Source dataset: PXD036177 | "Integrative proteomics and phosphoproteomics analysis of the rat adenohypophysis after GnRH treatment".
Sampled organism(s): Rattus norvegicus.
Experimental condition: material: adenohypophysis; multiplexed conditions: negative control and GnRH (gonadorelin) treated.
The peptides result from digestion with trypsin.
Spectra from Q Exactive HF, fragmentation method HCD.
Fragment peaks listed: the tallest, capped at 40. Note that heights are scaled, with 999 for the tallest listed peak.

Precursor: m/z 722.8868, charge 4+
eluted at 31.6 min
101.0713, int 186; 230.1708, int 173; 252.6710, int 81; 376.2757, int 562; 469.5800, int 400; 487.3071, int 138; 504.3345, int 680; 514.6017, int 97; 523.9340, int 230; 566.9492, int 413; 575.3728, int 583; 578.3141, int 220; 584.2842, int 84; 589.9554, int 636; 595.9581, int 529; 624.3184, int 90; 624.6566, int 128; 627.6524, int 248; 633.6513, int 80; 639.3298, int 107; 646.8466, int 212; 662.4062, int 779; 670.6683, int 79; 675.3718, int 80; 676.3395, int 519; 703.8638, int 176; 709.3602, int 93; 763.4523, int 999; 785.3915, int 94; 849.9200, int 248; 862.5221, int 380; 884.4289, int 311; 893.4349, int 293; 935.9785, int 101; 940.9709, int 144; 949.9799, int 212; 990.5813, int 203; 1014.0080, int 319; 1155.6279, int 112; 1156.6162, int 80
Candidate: (+229.16)-RIPEEVSDHNYESIQVTSAQK(+229.16)
Confidence in the match: confident, 99%
Mods: a TMT 6/10/11-plex tag on the N-terminus and a TMT 6/10/11-plex tag on K21; Calculated monoisotopic mass: 2887.5081 Da; Precursor error: +3.4 ppm; Bonds covered: 13 of 20; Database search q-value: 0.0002; Order not fixed by the main ion series: R1-D8
Annotated peaks:
101.07 → Imm-Q
230.17 → intact tag
252.67 → y2 2+
376.28 → y1
469.58 → b10 3+
487.31 → y2-NH3
504.33 → y2
523.93 → b11 3+
566.95 → b12 3+
575.37 → y3
578.31 → b8 2+
595.96 → b13 3+
633.65 → b14 3+
646.85 → b9 2+
662.41 → y4
676.34 → b15 3+
703.86 → b10 2+
709.36 → b16 3+
763.45 → y5
785.39 → b11 2+
849.92 → b12 2+
862.52 → y6
884.43 → b13-H2O 2+
893.43 → b13 2+
940.97 → b14-H2O 2+
949.98 → b14 2+
990.58 → y7
1014.01 → b15 2+
1155.63 → b8